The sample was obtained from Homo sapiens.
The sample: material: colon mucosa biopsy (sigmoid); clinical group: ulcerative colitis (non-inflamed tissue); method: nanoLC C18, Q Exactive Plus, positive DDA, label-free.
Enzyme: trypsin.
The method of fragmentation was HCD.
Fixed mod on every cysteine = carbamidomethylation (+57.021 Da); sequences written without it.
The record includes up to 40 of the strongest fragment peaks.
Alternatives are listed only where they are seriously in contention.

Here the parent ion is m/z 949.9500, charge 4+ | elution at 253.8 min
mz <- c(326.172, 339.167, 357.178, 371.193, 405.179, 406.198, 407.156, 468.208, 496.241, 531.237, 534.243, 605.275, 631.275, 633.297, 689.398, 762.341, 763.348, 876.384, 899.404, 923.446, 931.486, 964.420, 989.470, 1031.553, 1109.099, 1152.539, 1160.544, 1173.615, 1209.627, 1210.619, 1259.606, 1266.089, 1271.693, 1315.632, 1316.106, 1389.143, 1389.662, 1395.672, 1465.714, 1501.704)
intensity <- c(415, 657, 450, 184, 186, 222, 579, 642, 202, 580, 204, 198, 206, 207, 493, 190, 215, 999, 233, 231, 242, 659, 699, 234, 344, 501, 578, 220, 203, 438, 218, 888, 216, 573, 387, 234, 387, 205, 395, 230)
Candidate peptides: {"ELNEYLEQFVGDQEAWHELAELYINEHDYAK at M+1": "90%"}
Mods: none
Molecular formula: C172H243N41O57
Intensity explained: 54%
Cleavages seen: 11 of 30
Protein match: ER membrane protein complex subunit 2 (EMC2, Q15006)
Observed mass: 3795.771 Da (M+1 peak)
Order not fixed by the main ion series: E1-N3, E4-Q8, V10-L19, A20-E21, D28-K31
Ions assigned:
ion	m/z
b3-H2O	339.167
b3	357.178
int LEQ	371.193
int EQF	405.179
int EYL	406.198
int NEY	407.156
b4-H2O	468.208
y4	496.241
b5-H2O	631.275
y5	633.297
y6	762.341
y6 13C	763.348
y7	876.384
y8	989.470
y9	1152.539
b21^2+	1266.089
y22^2+	1315.632
y23^2+	1389.143
y12	1465.714